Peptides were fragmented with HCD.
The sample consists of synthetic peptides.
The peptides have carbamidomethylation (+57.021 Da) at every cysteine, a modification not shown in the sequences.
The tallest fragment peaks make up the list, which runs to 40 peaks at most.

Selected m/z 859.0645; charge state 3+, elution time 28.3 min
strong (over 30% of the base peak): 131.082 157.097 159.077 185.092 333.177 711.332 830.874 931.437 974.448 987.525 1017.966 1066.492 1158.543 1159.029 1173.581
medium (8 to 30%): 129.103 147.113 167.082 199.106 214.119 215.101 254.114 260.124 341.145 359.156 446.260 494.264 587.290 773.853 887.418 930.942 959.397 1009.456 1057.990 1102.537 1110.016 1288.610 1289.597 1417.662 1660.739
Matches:
- SATPSPSSSINEEDADEANRAIGEK (confidence 99%)
Formula: C103H167N31O46; Theoretical neutral mass: 2574.1681 Da; Share of listed intensity explained: 81%; Bonds covered: 18 of 24; Observed mass: 2574.172 Da; Order taken from the database: S1-A2, E17-A21, G23-E24
Peak identities: y1-H2O at 129.103; a2 at 131.082; y1 at 147.113; int. PS-CO at 157.097; b2 at 159.077; int. PS-H2O at 167.082; int. PS at 185.092; int. TP at 199.106; b3 at 260.124; y3 at 333.177; int. SPSS at 359.156; y4 at 446.260; y9 2+ at 494.264; y11 2+ at 587.290; y14 2+ at 773.853; y15 2+ at 830.874; y16 2+ at 887.418; y17 2+ at 930.942; y17 2+ 13C at 931.437; y18 2+ at 974.448; y9 at 987.525; y19-NH3 2+ at 1009.456; y19 2+ at 1017.966; y20-NH3 2+ at 1057.990; y20 2+ at 1066.492; y10 at 1102.537; y21 2+ at 1110.016; y11 at 1173.581; y12 at 1288.610; y13 at 1417.662; y15 at 1660.739